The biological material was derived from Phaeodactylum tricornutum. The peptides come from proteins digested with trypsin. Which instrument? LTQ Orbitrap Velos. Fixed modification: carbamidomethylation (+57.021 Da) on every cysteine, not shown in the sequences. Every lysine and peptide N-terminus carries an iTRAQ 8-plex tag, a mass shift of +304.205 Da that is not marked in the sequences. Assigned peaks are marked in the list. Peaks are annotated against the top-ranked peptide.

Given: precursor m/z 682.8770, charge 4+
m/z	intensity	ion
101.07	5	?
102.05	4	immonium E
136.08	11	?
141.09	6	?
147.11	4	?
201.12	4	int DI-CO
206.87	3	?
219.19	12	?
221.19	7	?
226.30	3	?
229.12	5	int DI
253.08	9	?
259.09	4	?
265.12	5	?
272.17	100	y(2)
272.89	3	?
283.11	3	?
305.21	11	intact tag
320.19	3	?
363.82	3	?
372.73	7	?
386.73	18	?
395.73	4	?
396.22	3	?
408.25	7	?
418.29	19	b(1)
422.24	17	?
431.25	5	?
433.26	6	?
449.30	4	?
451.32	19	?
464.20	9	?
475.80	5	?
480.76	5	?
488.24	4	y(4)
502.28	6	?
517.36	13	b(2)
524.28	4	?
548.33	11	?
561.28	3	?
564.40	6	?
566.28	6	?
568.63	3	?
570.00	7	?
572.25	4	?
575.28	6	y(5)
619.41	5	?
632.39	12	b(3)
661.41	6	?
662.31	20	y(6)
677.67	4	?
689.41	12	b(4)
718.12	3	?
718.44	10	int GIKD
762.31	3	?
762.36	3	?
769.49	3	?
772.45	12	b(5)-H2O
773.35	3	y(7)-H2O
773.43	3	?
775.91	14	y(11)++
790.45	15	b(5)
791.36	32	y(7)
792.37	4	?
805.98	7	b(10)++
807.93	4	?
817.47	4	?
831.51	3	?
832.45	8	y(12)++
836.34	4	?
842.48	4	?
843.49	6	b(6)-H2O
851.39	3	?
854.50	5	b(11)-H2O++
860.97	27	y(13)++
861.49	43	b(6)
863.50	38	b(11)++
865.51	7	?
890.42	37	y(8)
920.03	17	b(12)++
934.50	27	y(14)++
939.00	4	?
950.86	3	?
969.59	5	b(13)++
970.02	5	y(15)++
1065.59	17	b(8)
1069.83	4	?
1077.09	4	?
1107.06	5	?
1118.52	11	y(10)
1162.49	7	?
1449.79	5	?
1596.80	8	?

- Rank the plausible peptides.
  LVDGTAFGIKDIVESSTDPR
Probability correct: 0.99